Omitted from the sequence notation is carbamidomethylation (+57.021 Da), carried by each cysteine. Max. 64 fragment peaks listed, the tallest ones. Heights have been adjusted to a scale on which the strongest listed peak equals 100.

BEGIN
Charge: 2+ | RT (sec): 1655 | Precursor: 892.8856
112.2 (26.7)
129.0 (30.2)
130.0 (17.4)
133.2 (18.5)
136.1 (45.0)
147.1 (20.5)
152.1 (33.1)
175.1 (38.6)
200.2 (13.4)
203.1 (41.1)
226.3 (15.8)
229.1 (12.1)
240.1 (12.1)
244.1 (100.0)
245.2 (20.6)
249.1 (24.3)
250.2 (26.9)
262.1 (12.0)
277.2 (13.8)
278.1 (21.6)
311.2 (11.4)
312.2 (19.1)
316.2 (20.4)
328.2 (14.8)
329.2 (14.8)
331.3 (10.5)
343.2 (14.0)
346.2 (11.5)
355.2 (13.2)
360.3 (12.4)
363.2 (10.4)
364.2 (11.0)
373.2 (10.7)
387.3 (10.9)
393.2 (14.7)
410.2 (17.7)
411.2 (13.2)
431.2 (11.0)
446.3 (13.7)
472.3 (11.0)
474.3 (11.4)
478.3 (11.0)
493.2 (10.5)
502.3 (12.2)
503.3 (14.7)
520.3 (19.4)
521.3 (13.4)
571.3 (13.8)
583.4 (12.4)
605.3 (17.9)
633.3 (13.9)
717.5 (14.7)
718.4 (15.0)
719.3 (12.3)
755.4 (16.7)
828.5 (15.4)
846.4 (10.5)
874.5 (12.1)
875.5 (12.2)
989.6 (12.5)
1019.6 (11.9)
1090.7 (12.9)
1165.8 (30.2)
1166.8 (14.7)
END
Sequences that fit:
* MAICGSCGM(ox)MVNNVPK, more likely than not
* MAICGSCGMM(ox)VNNVPK, less likely
Identified fragments, assuming the first:
- 147.1: y1+ +K
- 244.1: y2+ +P
- 343.2: y3+ +V
- 571.3: y5+ +NN
- 503.3: y9++
- 583.4: y10++ +C
- 203.1: b2+ +MA
- 316.2: b3+ +I
- 129.0: y1-H2O+
- 175.1: a2+

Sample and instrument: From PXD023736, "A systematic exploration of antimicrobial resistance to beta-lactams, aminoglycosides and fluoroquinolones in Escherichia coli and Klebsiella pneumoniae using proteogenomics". The sample material stems from Escherichia coli. Conditions of this sample: material: cell pellet; medium: Mueller-Hinton II broth; time: overnight culture. For digestion, trypsin was used. Tandem mass spectra were obtained on Orbitrap Fusion Lumos by means of HCD fragmentation. Fragments were measured at unit resolution, so match them within 0.5 m/z.